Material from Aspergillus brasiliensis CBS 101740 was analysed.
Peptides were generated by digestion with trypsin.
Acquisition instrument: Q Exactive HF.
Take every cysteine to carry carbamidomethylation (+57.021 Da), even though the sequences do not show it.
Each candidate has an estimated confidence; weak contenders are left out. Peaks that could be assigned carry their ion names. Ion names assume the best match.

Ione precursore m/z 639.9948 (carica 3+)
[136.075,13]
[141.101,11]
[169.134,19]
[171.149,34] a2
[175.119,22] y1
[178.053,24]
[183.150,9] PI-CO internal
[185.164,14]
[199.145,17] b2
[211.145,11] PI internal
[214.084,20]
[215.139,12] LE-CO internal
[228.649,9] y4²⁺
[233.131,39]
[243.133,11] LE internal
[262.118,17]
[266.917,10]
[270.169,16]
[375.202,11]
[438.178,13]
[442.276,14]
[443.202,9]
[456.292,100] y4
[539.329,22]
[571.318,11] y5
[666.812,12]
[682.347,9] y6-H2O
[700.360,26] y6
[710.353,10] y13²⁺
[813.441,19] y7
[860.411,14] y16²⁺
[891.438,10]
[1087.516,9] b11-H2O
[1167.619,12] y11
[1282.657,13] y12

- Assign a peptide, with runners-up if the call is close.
  VVDGQHN[Deamidated]GPSLLEDPIAR
Probability: 0.95

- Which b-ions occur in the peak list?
  b2.

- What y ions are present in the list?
  y1, y4, y5, y6, y7, y11, y12, y13 and y16.